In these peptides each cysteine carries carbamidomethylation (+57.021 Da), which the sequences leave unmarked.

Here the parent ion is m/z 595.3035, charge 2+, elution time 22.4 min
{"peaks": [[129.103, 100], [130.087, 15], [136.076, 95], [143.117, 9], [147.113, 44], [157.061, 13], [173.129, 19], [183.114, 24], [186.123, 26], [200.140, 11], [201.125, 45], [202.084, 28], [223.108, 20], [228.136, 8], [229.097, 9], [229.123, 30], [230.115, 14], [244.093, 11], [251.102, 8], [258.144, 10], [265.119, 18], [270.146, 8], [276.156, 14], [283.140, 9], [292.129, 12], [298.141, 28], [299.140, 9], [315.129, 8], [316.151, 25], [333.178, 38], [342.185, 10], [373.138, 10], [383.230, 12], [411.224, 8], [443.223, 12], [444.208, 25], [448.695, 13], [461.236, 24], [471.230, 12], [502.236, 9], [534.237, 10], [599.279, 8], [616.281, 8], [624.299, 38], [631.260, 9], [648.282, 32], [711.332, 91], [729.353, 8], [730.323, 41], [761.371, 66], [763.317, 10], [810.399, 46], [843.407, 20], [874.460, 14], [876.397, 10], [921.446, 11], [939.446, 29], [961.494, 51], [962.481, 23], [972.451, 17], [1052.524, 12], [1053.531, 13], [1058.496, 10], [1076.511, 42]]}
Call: IDSIINEEEK, probability 99%
Formula: C50H84N12O21; Theoretical neutral mass: 1188.5874 Da; Mass error: +4.2 ppm; Bonds covered: 8 of 9; Precursor neutral mass: 1188.592 Da; Order not shown by the fragments: none
Explained peaks:
y1-H2O	129.103
y1-NH3	130.087
y1	147.113
a2	201.125
y2-H2O	258.144
y2	276.156
b3-H2O	298.141
b3	316.151
internal NEE	373.138
b4-H2O	411.224
y4	534.237
y5-NH3	631.260
y5	648.282
y6	761.371
y7	874.460
y8	961.494
y9-H2O	1058.496
y9	1076.511

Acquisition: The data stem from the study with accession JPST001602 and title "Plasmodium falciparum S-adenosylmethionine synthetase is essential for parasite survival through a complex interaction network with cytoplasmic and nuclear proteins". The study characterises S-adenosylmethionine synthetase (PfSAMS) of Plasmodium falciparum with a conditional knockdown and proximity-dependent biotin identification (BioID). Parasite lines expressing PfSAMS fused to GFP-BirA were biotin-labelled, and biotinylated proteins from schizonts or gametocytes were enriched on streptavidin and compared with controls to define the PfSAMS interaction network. Sample conditions: organism: Plasmodium falciparum; strain: NF54; extract: streptavidin pull-down of biotinylated proteins; method: nanoLC-MS/MS Orbitrap Exploris 480 DDA positive mode. The protein sample was treated with trypsin for digestion. Tandem mass spectra were obtained by HCD.